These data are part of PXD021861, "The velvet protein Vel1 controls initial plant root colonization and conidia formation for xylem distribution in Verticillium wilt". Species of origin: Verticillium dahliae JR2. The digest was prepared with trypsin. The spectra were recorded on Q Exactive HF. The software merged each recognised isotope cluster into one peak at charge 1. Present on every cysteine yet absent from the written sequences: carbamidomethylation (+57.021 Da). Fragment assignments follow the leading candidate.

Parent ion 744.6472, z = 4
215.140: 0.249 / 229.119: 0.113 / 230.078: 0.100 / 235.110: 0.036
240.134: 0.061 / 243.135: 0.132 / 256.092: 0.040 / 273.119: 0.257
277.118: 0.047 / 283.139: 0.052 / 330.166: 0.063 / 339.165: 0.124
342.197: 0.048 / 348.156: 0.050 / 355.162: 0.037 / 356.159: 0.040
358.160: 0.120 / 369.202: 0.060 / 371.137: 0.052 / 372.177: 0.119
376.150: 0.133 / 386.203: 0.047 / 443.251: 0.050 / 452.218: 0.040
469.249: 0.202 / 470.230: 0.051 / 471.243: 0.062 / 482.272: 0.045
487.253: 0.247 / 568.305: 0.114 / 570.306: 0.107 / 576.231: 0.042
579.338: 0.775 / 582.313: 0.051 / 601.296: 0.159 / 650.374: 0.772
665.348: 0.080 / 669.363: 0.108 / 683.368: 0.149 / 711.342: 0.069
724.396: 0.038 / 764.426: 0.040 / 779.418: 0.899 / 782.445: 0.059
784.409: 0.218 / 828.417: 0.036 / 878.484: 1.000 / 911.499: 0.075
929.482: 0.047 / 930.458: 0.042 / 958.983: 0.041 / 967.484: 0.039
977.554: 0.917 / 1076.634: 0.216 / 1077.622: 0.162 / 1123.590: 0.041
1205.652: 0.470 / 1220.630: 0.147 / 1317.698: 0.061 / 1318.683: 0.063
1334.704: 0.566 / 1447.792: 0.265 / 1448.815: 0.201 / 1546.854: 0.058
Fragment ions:
- b2, 215.140
- internal VE, 229.119
- internal ND, 230.078
- internal EL, 243.135
- internal SNA, 273.119
- internal TVE, 330.166
- internal EEV, 358.160
- y3, 369.202
- internal LEE, 372.177
- internal ISNA, 386.203
- internal LTVE, 443.251
- b5-H2O, 469.249
- b5-NH3, 470.230
- internal VLEE, 471.243
- b5, 487.253
- y5, 579.338
- y6, 650.374
- b7-H2O, 683.368
- y13^2, 724.396
- y7, 779.418
- b8-H2O, 782.445
- y8, 878.484
- b9-H2O, 911.499
- b9, 929.482
- y18-NH3^2, 958.983
- y9, 977.554
- y10, 1076.634
- y11, 1205.652
- y12-NH3, 1317.698
- y12, 1334.704
- y13, 1447.792
- y14, 1546.854
Proposed sequence: TISNALTVELNDGTVLEEVVVEAPLGHR
Match probability: 0.99
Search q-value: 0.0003; Protein match: 2-methylcitrate dehydratase (BJF96_g2547, A0A444RX95); Residues: 475-502; Taxon: Verticillium dahliae; Measured neutral mass: 2974.560 Da